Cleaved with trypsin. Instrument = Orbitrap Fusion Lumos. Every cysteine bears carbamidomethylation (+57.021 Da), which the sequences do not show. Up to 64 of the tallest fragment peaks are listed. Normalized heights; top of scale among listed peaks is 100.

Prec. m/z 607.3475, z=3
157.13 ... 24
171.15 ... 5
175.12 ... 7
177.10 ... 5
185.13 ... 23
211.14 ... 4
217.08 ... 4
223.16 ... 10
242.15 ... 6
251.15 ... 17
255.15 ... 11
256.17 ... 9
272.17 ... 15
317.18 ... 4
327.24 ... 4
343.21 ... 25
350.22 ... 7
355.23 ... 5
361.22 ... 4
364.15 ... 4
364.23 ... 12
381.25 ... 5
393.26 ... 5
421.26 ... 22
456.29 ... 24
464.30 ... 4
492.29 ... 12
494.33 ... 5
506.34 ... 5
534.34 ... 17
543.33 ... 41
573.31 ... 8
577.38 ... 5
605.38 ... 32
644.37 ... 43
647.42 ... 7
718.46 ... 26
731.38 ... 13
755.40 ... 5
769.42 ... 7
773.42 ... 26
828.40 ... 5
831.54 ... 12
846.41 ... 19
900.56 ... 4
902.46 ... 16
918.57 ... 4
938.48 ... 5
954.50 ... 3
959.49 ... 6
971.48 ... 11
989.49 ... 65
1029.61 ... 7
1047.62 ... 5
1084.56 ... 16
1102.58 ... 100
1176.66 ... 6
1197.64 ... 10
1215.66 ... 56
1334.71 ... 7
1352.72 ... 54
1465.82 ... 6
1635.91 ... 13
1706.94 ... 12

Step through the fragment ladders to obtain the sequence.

Precursor record: m/z 607.3475 | charge 3+ | neutral mass 1819.021 Da.

y ions read from the C-terminal end; the starting point is water plus a proton (19.018):
y1 175.12: +156.10 = R
y2 272.17: +97.05 = P
y3 343.21: +71.04 = A
y4 456.29: +113.08 = L/I
y5 543.33: +87.04 = S
y6 644.37: +101.04 = T
y7 773.42: +129.05 = E
y8 902.46: +129.04 = E
y9 989.49: +87.03 = S
y10 1102.58: +113.09 = L/I
y11 1215.66: +113.08 = L/I
y12 1352.72: +137.06 = H
y? 1635.91: +283.19 = a stretch that the mass alone does not identify
y? 1706.94: +71.03 = A
From the last y ion to the intact peptide (MH+): 113.09 = L/I

Starting from a proton (1.007), the b series reads from the N-terminus:
b2 185.13: +184.12 = a mass that would fit A + L/I
b3 256.17: +71.04 = A
b4 355.23: +99.06 = V
b6 605.38: +250.15 = a mass that would fit H + L/I
b7 718.46: +113.08 = L/I
b8 831.54: +113.08 = L/I
b9 918.57: +87.03 = S
b10 1047.62: +129.05 = E
b11 1176.66: +129.04 = E

Given the precursor mass, the b ion at 355.23 and the y ion at 1352.72 break bonds that are 113.09 apart: L/I

Answer: the peptide is LAAVIHIISEETSLAPR, with calculated mass 1819.020 Da. Caveat: nothing in these steps tells L from I.

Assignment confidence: very strong
Ions assigned:
a2 157.13
y1 175.12
b2 185.13
internal SE 217.08
internal IH-CO 223.16
internal AAV 242.15
internal IH 251.15
y2-NH3 255.15
b3 256.17
y2 272.17
a4 327.24
y3 343.21
internal VIH 350.22
b4 355.23
internal IHI 364.23
internal AVIH 421.26
y4 456.29
y5 543.33
a6 577.38
b6 605.38
y6 644.37
b7 718.46
y7-H2O 755.40
y7 773.42
b8 831.54
b9-H2O 900.56
y8 902.46
b9 918.57
y9-H2O 971.48
y9 989.49
b10-H2O 1029.61
b10 1047.62
y10-H2O 1084.56
y10 1102.58
b11 1176.66
y11-H2O 1197.64
y11 1215.66
y12-H2O 1334.71
y12 1352.72
y15 1635.91
y16 1706.94
Likely interfering peptide: VVAEYIWIDGTGQNVR, charge 3, m/z 607.32; its peaks: y5 573.31, y7 731.38, y8 846.41, y9 959.49